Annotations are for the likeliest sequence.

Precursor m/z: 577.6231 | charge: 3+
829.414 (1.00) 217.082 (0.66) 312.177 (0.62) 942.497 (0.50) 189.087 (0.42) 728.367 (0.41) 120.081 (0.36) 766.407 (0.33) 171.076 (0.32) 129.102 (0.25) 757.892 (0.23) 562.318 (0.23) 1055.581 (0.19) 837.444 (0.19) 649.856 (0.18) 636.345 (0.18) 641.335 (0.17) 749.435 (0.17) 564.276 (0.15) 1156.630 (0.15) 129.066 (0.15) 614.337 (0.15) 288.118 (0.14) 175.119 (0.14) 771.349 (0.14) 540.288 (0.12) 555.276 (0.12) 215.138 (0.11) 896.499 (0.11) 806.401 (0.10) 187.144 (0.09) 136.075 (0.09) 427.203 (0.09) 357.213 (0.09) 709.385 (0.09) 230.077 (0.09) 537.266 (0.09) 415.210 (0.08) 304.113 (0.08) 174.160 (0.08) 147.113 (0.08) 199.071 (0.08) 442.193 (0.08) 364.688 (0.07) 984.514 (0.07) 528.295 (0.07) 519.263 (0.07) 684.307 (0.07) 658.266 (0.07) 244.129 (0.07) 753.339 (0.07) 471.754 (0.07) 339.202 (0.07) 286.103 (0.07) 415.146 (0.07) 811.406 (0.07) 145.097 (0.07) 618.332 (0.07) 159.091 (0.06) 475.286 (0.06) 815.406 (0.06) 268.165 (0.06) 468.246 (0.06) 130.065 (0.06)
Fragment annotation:
m/z 175.119: y1
m/z 187.144: TL-CO internal
m/z 189.087: a2
m/z 199.071: b2-H2O
m/z 215.138: TL internal
m/z 217.082: b2
m/z 244.129: AAT internal
m/z 286.103: b3-H2O
m/z 288.118: SEA internal
m/z 304.113: b3
m/z 312.177: y2
m/z 357.213: AATL internal
m/z 364.688: y6²⁺
m/z 415.146: b4-H2O
m/z 415.210: y7²⁺
m/z 427.203: y3
m/z 471.754: y8²⁺
m/z 528.295: y9²⁺
m/z 540.288: y4
m/z 614.337: y11²⁺
m/z 641.335: y5
m/z 649.856: y12²⁺
m/z 658.266: b7-H2O
m/z 728.367: y6
m/z 757.892: y14²⁺
m/z 771.349: b8-H2O
m/z 806.401: y15-H2O²⁺
m/z 811.406: y7-H2O
m/z 815.406: y15²⁺
m/z 829.414: y7
m/z 942.497: y8
m/z 1055.581: y9
m/z 1156.630: y10
Peptide: TDSEAATLITSTIDHR [very high, 99%]
Modified residues: none; Molecular formula: C71H119N21O29; Calculated monoisotopic mass: 1729.8483 Da; Precursor mass error: -0.5 ppm; Intensity explained: 63%; From protein: Isocitrate lyase (ICL1, Q9P8Q7); Residues: 248-263; Measured neutral mass: 1729.847 Da

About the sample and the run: organism=Candida albicans. Biofilm EVs (20 µg protein) lysed in SDS with sonication, TCA precipitated, SP3 bead cleanup, DTT/IAA, Trypsin/Lys-C digestion; nanoLC (PepMap C18) coupled to Q Exactive, data-dependent MS/MS, Mascot search against Swiss-Prot Fungi. Experimental condition: strain: SC5314; material: biofilm-derived extracellular vesicles; medium: RPMI 1640 with HEPES; time: 48 h biofilm growth. Protein cleavage by trypsin. Tandem mass spectra were obtained on Q Exactive HF.